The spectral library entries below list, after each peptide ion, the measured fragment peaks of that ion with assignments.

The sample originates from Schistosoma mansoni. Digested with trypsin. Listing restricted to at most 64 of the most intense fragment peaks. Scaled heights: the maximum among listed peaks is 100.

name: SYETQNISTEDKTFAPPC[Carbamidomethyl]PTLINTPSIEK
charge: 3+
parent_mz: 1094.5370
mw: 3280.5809
Mz: [228.134, 230.096, 230.114, 244.129, 251.103, 258.091, 258.144, 272.172, 276.155, 281.123, 297.157, 300.120, 303.530, 327.150, 337.132, 344.158, 355.144, 380.146, 389.239, 394.212, 394.237, 394.269, 394.314, 402.758, 403.109, 427.220, 447.661, 463.183, 512.281, 547.243, 563.283, 573.325, 609.258, 674.372, 706.129, 779.409, 784.414, 788.414, 836.382, 862.392, 880.401, 901.497, 976.481, 994.493, 1014.585, 1097.532, 1178.575, 1212.678, 1340.059, 1373.708, 1451.117, 1469.752, 1566.820, 1576.754, 1576.933, 1577.199, 1577.579, 1577.734, 1620.813, 1621.802, 1715.762, 2399.628]
I: [2, 2, 3, 2, 12, 4, 3, 2, 5, 2, 2, 2, 2, 5, 3, 3, 12, 3, 2, 3, 8, 9, 5, 2, 2, 4, 2, 4, 2, 2, 3, 25, 3, 4, 4, 9, 7, 9, 8, 4, 24, 8, 5, 7, 4, 3, 4, 56, 4, 4, 4, 17, 100, 7, 21, 27, 4, 4, 4, 7, 9, 5]
ion: ["internal-NI", "internal-PC[Carbamidomethyl]-CO", "internal-TQ", "internal-DK", "b2", "internal-PC[Carbamidomethyl]", "y2-H2O", null, "y2", null, null, null, null, null, null, "internal-TQN", "internal-PPC[Carbamidomethyl]", "b3", "y3", null, null, null, null, null, null, "internal-PSIE", null, "b4-H2O", null, null, null, "y5", "b5", "y6", null, null, null, "y7", "b7", null, null, "y8", null, null, "y9", null, null, "y11", null, null, null, "y13", "y14", null, null, null, null, null, "y15-NH3", null, "b15", null]
P(correct): 99%